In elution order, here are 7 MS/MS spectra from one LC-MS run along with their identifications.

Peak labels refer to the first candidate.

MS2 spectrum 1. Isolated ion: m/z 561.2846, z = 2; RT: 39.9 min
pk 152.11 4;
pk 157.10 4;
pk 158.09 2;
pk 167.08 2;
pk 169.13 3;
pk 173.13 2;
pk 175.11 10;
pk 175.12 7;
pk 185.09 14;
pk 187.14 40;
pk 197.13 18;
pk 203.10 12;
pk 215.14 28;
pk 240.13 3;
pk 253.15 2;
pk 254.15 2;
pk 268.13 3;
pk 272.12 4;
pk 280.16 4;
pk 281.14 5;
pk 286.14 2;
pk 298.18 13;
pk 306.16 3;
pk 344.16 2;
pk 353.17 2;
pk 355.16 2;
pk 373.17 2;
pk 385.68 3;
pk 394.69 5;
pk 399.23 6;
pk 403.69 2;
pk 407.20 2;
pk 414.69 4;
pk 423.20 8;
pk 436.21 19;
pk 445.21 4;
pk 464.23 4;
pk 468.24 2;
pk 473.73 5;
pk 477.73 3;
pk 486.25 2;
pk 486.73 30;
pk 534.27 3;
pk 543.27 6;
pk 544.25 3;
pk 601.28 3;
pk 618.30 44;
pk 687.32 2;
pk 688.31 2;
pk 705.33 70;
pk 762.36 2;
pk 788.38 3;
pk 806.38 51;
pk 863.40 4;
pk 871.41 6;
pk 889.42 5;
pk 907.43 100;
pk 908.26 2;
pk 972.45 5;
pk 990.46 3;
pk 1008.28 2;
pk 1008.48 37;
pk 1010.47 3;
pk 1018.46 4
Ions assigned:
175.12 → y1 +R
306.16 → y2 +M
407.20 → y3 +T
464.23 → y4 +G
281.14 → y5²⁺ +P
618.30 → y6 +G
705.33 → y7 +S
353.17 → y7²⁺
806.38 → y8 +T
403.69 → y8²⁺
907.43 → y9 +T
1008.48 → y10 +T
215.14 → b2 +IT
158.09 → y1-NH3
544.25 → y5-NH3
601.28 → y6-NH3
688.31 → y7-NH3
344.16 → y7-H2O²⁺
788.38 → y8-H2O
394.69 → y8-H2O²⁺
889.42 → y9-H2O
445.21 → y9-H2O²⁺
990.46 → y10-H2O
197.13 → b2-H2O
298.18 → b3-H2O
399.23 → b4-H2O
486.25 → b5-H2O
543.27 → b6-H2O
187.14 → a2
175.11 → internal-TT-CO
185.09 → internal-TT-H2O
203.10 → internal-TT
Sequences that fit:
- ITTTSGPGTMR	0.99
From protein: Ferredoxin oxidoreductase alpha subunit (forA1, O67254)
Observed mass: 1120.555 Da
Residues whose order the peaks leave open: none

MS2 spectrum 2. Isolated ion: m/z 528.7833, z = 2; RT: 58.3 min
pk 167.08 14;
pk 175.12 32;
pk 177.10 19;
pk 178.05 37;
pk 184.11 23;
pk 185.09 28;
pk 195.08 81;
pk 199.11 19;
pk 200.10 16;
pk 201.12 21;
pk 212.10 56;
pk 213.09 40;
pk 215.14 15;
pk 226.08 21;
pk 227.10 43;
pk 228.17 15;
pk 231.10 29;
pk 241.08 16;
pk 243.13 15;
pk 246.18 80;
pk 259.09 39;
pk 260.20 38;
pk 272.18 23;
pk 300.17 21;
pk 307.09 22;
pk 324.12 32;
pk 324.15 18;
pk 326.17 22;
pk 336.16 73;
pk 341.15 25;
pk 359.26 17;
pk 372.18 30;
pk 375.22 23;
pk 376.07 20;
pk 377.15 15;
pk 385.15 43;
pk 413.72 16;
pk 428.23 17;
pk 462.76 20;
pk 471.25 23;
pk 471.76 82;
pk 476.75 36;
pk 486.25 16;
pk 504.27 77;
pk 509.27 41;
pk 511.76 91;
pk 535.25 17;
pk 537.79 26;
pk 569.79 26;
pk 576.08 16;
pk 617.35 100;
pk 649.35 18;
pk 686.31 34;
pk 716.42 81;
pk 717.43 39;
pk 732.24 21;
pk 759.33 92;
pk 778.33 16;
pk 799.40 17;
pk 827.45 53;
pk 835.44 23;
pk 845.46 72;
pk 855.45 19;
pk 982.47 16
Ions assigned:
246.18 → y2 +VK
375.22 → y3 +E
504.27 → y4 +E
617.35 → y5 +I
716.42 → y6 +V
845.46 → y7 +E
471.76 → y8²⁺ +P
212.10 → b2 +NP
341.15 → b3 +E
228.17 → y2-H2O
486.25 → y4-H2O
300.17 → y5-H2O²⁺
827.45 → y7-H2O
462.76 → y8-H2O²⁺
195.08 → b2-NH3
324.12 → b3-NH3
184.11 → a2
326.17 → internal-PEV
372.18 → internal-IEE
471.25 → internal-EVIE
Sequences that fit:
- NPEVIEEVK	0.99
From protein: Pyruvate carboxylase c-terminal domain (pycA, O67484)
Observed mass: 1055.552 Da
Residues whose order the peaks leave open: V8-K9

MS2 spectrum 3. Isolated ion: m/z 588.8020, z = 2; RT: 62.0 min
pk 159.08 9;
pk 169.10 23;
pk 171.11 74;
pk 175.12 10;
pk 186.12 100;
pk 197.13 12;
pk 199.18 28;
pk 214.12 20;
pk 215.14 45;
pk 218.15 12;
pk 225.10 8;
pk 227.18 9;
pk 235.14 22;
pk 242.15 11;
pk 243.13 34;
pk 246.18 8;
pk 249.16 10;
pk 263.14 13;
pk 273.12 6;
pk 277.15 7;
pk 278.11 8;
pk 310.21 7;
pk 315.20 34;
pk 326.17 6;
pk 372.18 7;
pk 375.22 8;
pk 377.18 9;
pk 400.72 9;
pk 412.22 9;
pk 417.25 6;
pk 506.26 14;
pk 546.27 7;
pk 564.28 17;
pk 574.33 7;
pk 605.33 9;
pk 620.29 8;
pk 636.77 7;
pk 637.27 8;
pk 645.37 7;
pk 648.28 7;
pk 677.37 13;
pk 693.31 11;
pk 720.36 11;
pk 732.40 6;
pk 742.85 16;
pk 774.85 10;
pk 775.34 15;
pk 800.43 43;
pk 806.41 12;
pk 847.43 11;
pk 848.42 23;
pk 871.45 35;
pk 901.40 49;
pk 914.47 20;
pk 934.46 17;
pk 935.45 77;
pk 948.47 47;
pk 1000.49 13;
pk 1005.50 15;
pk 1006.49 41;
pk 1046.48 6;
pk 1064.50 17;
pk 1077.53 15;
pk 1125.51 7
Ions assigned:
246.18 → y2 +VK
375.22 → y3 +E
506.26 → y4 +M
605.33 → y5 +V
720.36 → y6 +N(+0.98)
848.42 → y8 +GA
935.45 → y9 +S
1006.49 → y10 +A
1077.53 → y11 +A
171.11 → b2 +VA
242.15 → b3 +A
Sequences that fit:
- VAASGAN(+0.98)VMEVK	0.99
From protein: Chaperonin GroEL (groEL, O67943)
Observed mass: 1175.589 Da
Residues whose order the peaks leave open: G5-A6, V11-K12

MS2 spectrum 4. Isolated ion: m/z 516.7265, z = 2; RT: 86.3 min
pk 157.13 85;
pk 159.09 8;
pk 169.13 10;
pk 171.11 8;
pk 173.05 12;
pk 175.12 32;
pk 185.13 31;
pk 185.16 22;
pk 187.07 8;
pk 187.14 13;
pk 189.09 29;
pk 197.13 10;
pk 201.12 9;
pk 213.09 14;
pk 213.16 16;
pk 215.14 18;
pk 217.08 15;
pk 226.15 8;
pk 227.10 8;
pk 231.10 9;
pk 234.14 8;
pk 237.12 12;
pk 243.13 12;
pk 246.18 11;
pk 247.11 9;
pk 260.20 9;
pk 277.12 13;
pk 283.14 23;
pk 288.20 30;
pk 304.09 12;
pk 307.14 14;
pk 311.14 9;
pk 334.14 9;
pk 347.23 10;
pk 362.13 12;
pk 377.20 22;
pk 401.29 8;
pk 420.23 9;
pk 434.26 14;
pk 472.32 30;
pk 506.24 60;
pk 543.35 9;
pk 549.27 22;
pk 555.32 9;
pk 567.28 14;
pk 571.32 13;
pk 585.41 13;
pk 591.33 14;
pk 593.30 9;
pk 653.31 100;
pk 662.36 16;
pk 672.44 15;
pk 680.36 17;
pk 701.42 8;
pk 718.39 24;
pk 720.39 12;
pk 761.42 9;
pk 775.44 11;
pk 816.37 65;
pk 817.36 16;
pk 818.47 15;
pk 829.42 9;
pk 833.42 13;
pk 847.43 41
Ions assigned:
175.12 → y1 +R
377.20 → y3 +MA
506.24 → y4 +E
653.31 → y5 +F
816.37 → y6 +Y
217.08 → b2 +DT
362.13 → b3-H2O
189.09 → a2
Sequences that fit:
- DTYFEMAR	0.99
From protein: 5-methyltetrahydropteroyltriglutamate--homocysteine methyltransferase (metE, O67606)
Observed mass: 1031.438 Da
Residues whose order the peaks leave open: D1-T2, M6-A7

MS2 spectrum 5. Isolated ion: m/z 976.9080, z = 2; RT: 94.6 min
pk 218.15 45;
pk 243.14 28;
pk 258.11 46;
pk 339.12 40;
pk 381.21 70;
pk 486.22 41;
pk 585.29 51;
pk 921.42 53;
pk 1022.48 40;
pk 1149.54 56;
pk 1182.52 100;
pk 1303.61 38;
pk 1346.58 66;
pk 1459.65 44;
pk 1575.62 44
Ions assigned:
218.15 → y2 +AK
381.21 → y3 +Y
921.42 → y7
1022.48 → y8 +T
1182.52 → y9 +C(+57.02)
258.11 → b3-H2O
Sequences that fit:
- SSTTDNYC(+57.02)TTEFYYAK via the M+2 peak	0.85
- anything else	0.15
From protein: DMSO reductase chain C (dmsC, O67278)
Observed mass: 1951.801 Da (M+2 peak)
Residues whose order the peaks leave open: S1-Y7, T10-Y13, A15-K16

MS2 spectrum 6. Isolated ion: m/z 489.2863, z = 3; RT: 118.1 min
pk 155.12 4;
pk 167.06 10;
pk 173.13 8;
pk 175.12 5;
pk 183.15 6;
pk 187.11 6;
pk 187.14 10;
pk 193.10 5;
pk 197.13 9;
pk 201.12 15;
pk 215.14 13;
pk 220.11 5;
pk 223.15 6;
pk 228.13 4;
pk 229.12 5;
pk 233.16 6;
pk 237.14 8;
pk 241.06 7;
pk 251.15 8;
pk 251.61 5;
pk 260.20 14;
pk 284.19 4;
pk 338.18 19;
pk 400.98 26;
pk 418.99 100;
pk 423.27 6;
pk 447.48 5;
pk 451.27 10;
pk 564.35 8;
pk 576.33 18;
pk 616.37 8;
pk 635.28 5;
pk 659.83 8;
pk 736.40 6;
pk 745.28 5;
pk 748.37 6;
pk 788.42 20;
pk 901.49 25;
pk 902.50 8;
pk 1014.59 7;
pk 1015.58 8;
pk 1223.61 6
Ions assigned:
260.20 → y2 +LK
187.14 → y3²⁺ +L
616.37 → y5 +EN
788.42 → y7 +GD
901.49 → y8 +L
1014.59 → y9 +I
576.33 → y10²⁺ +H
215.14 → b2 +LT
451.27 → b4 +VH
564.35 → b5 +I
197.13 → b2-H2O
423.27 → a4
338.18 → internal-TVH
1015.58 → y9 isotope
Sequences that fit:
- LTVHILGDENLLK via the M+1 peak	0.99
From protein: CRISPR-associated protein Cas5 (aq_373, O66696)
Observed mass: 1464.837 Da (M+1 peak)
Residues whose order the peaks leave open: L1-T2, G7-D8, E9-N10, L12-K13

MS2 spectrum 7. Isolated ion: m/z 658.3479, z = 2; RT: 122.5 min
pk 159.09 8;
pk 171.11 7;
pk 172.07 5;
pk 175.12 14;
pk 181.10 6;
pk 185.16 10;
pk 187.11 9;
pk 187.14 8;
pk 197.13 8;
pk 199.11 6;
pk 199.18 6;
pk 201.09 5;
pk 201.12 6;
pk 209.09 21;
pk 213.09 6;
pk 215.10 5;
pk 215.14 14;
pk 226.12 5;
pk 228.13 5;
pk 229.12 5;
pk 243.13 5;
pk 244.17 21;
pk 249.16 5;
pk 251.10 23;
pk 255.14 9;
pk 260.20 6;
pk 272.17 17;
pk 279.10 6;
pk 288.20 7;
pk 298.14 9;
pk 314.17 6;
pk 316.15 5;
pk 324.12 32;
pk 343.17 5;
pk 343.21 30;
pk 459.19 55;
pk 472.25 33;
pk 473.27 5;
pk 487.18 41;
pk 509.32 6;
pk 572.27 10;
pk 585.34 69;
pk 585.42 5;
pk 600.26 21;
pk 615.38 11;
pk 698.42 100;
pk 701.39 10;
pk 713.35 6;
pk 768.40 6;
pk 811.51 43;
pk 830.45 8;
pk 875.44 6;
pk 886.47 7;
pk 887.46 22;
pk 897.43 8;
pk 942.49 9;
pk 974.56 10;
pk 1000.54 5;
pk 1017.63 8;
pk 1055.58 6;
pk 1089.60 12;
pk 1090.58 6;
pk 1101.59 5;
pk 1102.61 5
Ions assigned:
175.12 → y1 +R
272.17 → y2 +P
343.21 → y3 +A
472.25 → y4 +E
585.34 → y5 +L
698.42 → y6 +L
811.51 → y7 +L
974.56 → y8 +Y
1089.60 → y9 +D
255.14 → y2-NH3
209.09 → b2-H2O
324.12 → b3-H2O
487.18 → b4-H2O
600.26 → b5-H2O
713.35 → b6-H2O
199.11 → a2
201.09 → internal-EA
213.09 → internal-PD
215.14 → internal-LE-CO
243.13 → internal-LE
251.10 → internal-DY-CO
279.10 → internal-DY
298.14 → internal-EAP
314.17 → internal-LEA
Sequences that fit:
- EPDYLLLEAPR	0.99
From protein: Ferredoxin oxidoreductase alpha subunit (forA2, O67229)
Observed mass: 1314.681 Da
Residues whose order the peaks leave open: E1-P2

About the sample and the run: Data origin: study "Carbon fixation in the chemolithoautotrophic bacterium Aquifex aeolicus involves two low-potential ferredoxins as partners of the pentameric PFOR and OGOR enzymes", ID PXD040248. The biological material was derived from Aquifex aeolicus. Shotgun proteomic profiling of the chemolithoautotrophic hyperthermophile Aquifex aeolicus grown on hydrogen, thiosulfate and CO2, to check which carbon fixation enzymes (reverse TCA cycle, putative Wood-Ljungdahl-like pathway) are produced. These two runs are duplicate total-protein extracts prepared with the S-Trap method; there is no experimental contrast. Experimental condition: strain: VF5; material: cells; medium: SME mineral medium with thiosulfate under H2/CO2; time: late exponential phase; extract: total protein extract (5% SDS), S-Trap digestion. Cleaved with trypsin. Instrument used: Q Exactive. Fragmentation used: HCD.